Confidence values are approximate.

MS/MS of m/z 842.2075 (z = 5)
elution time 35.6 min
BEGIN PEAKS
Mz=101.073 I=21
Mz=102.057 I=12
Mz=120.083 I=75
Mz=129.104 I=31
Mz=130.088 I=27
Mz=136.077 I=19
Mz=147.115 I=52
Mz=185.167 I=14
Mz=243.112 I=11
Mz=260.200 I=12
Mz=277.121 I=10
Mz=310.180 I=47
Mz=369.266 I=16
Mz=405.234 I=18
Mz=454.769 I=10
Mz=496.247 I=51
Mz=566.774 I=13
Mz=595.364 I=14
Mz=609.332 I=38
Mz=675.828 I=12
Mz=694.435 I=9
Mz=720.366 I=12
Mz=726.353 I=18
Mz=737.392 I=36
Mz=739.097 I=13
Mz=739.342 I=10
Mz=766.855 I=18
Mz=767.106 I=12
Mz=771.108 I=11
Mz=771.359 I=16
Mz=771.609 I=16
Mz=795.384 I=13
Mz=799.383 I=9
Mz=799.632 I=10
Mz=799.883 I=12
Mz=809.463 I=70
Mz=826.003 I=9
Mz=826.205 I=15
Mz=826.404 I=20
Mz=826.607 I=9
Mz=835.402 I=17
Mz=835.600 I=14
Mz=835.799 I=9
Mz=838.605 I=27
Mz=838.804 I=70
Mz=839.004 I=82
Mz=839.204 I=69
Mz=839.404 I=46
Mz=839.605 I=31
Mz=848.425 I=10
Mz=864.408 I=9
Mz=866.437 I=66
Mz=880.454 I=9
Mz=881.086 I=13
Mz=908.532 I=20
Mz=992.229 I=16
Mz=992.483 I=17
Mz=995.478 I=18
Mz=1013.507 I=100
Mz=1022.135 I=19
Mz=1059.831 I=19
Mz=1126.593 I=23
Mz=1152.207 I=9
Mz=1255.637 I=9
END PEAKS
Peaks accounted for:
147.115	y1 +K
310.180	y2 +Y
496.247	y4 +GE
609.332	y5 +L
737.392	y6 +Q
866.437	y7 +E
1013.507	y8 +F
1126.593	y9 +L
1255.637	y10 +E
129.104	y1-H2O
130.088	y1-NH3
720.366	y6-NH3
848.425	y7-H2O
694.435	internal-PQNLIK
101.073	immonium Q
102.057	immonium E
120.083	immonium F
136.077	immonium Y
Matches:
- C[Carbamidomethyl]YAKVFDEFKPLVEEPQNLIKQNC[Carbamidomethyl]ELFEQLGEYK with an M+1 precursor, probability 45%
- C[Carbamidomethyl]YAKVFDEFKPLVEEPQNLIKQ[Deamidated]NC[Carbamidomethyl]ELFEQLGEYK, probability 10%
- C[Carbamidomethyl]YAKVFDEFKPLVEEPQN[Deamidated]LIKQNC[Carbamidomethyl]ELFEQLGEYK, probability 10%
- C[Carbamidomethyl]YAKVFDEFKPLVEEPQ[Deamidated]NLIKQNC[Carbamidomethyl]ELFEQLGEYK, probability 10%
- something else, probability 25%

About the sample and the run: Origin (species): Homo sapiens. Conditions of this sample: material: blood plasma; clinical group: obesity; extract: undepleted plasma digest. Frag. method: HCD.